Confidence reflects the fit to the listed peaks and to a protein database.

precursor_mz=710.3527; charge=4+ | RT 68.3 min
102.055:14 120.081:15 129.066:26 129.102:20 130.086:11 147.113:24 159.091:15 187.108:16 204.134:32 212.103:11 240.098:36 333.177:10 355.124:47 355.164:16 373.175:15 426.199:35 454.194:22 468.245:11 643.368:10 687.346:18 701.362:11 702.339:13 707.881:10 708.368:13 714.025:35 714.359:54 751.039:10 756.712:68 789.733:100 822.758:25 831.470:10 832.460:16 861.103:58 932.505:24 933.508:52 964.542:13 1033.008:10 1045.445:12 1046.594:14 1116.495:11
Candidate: EQDVVQGWRETSPTRGEPVPAWEGK
Estimated probability: 0.90
Formula: C124H188N36O41 | Theoretical neutral mass: 2837.3733 Da | Precursor mass error: +3.0 ppm | Backbone bonds with an ion: 9 of 24 | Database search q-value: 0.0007 | Source protein: Microtubule-associated protein 1A (Map1a, Q9QYR6) | Measured neutral mass: 2837.382 Da
Peak labels: y1 (147.113) | y2 (204.134) | y3 (333.177) | y6 (687.346) | y19+++ (714.025) | y20+++ (756.712) | y21+++ (789.733) | y22+++ (822.758) | y23+++ (861.103) | y1-H2O (129.102) | y1-NH3 (130.086) | y2-NH3 (187.108) | y18-H2O++ (1033.008) | b2-H2O (240.098) | b3-H2O (355.124) | b4-H2O (454.194) | a1 (102.055) | imm. W (159.091) | y19+++ isotope (714.359)

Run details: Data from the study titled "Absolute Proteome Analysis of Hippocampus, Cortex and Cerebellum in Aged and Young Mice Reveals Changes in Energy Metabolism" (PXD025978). This sample is of Mus musculus origin. Sample conditions: strain: C57BL/10J; extract: SDS lysate, MED FASP LysC and trypsin digest. The enzyme used for digestion was trypsin. Spectra from Q Exactive HF, fragmentation method HCD.